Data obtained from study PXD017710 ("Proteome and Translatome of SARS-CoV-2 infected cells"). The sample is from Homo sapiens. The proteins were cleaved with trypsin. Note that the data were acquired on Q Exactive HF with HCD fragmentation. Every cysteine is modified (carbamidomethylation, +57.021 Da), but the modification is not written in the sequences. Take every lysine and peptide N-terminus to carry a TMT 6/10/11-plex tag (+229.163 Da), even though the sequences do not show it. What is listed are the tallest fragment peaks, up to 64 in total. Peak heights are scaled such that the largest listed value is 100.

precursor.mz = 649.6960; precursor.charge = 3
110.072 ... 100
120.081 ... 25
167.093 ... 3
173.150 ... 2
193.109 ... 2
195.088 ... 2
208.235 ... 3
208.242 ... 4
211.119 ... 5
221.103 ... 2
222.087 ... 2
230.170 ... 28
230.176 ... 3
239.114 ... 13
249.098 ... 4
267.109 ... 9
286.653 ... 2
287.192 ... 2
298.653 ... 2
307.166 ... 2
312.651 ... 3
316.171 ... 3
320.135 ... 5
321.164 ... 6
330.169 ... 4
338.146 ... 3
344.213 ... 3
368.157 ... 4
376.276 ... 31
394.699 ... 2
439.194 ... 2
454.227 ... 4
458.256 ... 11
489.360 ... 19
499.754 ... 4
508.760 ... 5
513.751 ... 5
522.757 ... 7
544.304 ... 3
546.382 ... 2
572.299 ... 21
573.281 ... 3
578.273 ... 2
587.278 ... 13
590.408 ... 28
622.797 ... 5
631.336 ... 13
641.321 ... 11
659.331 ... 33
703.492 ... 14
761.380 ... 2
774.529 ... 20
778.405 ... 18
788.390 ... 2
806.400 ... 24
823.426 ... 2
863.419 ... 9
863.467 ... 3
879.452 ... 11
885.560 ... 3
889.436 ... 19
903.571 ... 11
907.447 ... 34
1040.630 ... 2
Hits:
#1 GGNNSFTHEALTLK 0.99
Modified residues: only the fixed ones; Molecular formula: C80[13C]8H141N21[15N]2O26; Share of listed intensity explained: 88%; Bond coverage: 13 of 13; Protein: Signal recognition particle receptor subunit alpha (SRPRA, P08240); Organism: Homo sapiens; Precursor neutral mass: 1946.066 Da
Matched peaks:
110.072 ... 100 imm(H)
120.081 ... 25 imm(F)
167.093 ... 3 ?
173.150 ... 2 ?
193.109 ... 2 ?
195.088 ... 2 ?
208.235 ... 3 ?
208.242 ... 4 ?
211.119 ... 5 int. TH-CO
221.103 ... 2 int. TH-H2O
222.087 ... 2 ?
230.170 ... 28 intact tag
230.176 ... 3 ?
239.114 ... 13 int. TH
249.098 ... 4 int. HE-H2O
267.109 ... 9 int. HE
286.653 ... 2 ?
287.192 ... 2 b1
298.653 ... 2 ?
307.166 ... 2 ?
312.651 ... 3 ?
316.171 ... 3 ?
320.135 ... 5 int. HEA-H2O
321.164 ... 6 ?
330.169 ... 4 ?
338.146 ... 3 int. HEA
344.213 ... 3 b2
368.157 ... 4 int. THE
376.276 ... 31 y1
394.699 ... 2 ?
439.194 ... 2 int. THEA
454.227 ... 4 ?
458.256 ... 11 b3
489.360 ... 19 y2
499.754 ... 4 ?
508.760 ... 5 ?
513.751 ... 5 b8-H2O(2+)
522.757 ... 7 b8(2+)
544.304 ... 3 a4
546.382 ... 2 ?
572.299 ... 21 b4
573.281 ... 3 ?
578.273 ... 2 b9-H2O(2+)
587.278 ... 13 b9(2+)
590.408 ... 28 y3
622.797 ... 5 b10(2+)
631.336 ... 13 a5
641.321 ... 11 b5-H2O
659.331 ... 33 b5
703.492 ... 14 y4
761.380 ... 2 ?
774.529 ... 20 y5
778.405 ... 18 a6
788.390 ... 2 b6-H2O
806.400 ... 24 b6
823.426 ... 2 ?
863.419 ... 9 ?
863.467 ... 3 ?
879.452 ... 11 a7
885.560 ... 3 y6-H2O
889.436 ... 19 b7-H2O
903.571 ... 11 y6
907.447 ... 34 b7
1040.630 ... 2 y7